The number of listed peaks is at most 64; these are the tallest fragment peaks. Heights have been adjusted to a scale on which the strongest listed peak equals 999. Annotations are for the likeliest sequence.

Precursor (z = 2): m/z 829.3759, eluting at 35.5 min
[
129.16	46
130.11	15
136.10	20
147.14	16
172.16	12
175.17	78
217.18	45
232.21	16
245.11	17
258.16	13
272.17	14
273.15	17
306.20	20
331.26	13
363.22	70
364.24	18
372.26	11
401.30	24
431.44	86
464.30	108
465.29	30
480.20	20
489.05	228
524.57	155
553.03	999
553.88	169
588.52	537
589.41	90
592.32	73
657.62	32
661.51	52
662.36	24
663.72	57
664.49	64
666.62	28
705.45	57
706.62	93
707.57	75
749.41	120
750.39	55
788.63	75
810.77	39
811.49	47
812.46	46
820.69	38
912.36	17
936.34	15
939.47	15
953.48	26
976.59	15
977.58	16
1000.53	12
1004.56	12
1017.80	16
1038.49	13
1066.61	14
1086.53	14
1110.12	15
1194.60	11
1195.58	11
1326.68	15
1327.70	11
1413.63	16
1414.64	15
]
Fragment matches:
- y1, 175.17
- y2, 306.20
- y3, 363.22
- y4, 464.30
- y5, 592.32
- y6, 705.45
- y7^2, 431.44
- y8^2, 489.05
- y9^2, 524.57
- y10^2, 553.03
- y11^2, 588.52
- y12^2, 663.72
- b9, 953.48
- b11, 1194.60
- a2, 217.18
- y3 13C, 364.24
- b11 13C, 1195.58
Peptide call: MLSC[Trioxidation]AGADRLQTGMR
Conf.: good
PTMs: trioxidation on C4
Chemical formula: C63H112N22O24S3
Calculated mass: 1656.7382 Da
Precursor mass error: -0.6 ppm
Backbone bonds with an ion: 12 of 14
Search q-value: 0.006
Neutral mass: 1656.737 Da
Order not fixed by the main ion series: M1-S3

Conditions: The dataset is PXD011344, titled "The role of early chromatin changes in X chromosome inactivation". Taxon: Mus musculus. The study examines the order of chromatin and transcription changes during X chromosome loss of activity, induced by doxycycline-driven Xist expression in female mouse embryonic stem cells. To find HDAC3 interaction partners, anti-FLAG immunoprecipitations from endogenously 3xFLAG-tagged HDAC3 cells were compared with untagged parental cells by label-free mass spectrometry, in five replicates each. Proteins were subjected to digestion with trypsin. Spectra from Orbitrap Fusion, fragmentation method HCD. Fragment m/z values are accurate only to about 0.5.